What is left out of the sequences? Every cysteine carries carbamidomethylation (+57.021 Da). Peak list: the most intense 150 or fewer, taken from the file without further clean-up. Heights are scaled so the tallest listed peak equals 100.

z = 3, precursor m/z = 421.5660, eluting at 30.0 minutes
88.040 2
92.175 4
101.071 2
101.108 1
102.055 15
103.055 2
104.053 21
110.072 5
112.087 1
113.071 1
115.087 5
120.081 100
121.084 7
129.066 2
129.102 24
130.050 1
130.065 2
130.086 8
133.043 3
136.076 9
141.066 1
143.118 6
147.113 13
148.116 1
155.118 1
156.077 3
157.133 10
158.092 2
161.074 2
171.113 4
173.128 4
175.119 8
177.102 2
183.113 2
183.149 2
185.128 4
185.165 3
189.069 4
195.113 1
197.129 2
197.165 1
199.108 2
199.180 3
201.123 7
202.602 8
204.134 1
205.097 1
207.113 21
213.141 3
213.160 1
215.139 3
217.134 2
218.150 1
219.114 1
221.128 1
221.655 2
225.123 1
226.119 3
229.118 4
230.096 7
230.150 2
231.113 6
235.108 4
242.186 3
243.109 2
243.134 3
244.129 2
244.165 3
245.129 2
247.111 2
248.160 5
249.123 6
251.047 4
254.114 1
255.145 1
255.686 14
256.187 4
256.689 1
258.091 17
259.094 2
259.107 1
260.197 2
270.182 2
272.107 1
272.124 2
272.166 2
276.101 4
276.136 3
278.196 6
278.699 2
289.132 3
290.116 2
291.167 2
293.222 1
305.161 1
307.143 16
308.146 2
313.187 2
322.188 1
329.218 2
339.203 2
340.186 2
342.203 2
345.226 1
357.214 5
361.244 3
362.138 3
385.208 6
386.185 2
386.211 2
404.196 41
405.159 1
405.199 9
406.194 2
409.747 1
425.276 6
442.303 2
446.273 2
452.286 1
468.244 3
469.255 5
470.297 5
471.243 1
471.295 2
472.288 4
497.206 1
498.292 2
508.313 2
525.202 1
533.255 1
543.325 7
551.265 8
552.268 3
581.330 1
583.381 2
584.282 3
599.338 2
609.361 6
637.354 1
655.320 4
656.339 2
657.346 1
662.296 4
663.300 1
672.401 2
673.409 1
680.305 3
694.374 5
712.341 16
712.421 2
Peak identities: 147.11 y1 +K, 307.14 y2 +C, 404.20 y3 +P, 202.60 y3++, 551.27 y4 +F, 276.14 y4++, 680.31 y5 +E, 242.19 b2 +LK, 357.21 b3 +D, 470.30 b4 +L, 583.38 b5 +L, 712.42 b6 +E, 129.10 y1-H2O, 130.09 y1-NH3, 289.13 y2-H2O, 290.12 y2-NH3, 386.19 y3-H2O, 533.26 y4-H2O, 662.30 y5-H2O, 339.20 b3-H2O, 340.19 b3-NH3, 452.29 b4-H2O, 329.22 a3, 442.30 a4, 342.20 internal DLL, 405.16 internal FPC, 471.24 internal DLLE, 88.04 immonium D, 101.11 immonium K, 102.06 immonium E, 120.08 immonium F, 133.04 immonium C(cam), 121.08 immonium F isotope, 148.12 y1 isotope, 308.15 y2 isotope, 405.20 y3 isotope, 552.27 y4 isotope, 663.30 y5-H2O isotope
Potential peptides:
1. LKDLLEFPCK - 0.99
Bond coverage: 8 of 9 | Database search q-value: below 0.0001 | Taxon: Aliivibrio salmonicida | Measured neutral mass: 1261.676 Da

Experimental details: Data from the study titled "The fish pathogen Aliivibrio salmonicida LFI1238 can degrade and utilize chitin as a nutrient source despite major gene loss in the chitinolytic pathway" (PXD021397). The sample derives from Aliivibrio salmonicida LFI1238. Sample details: strain: LFI1238; medium: minimal medium with 1% beta-chitin as sole carbon source; time: mid-exponential phase. Digested with trypsin. Tandem mass spectra were obtained on Q Exactive by means of HCD fragmentation.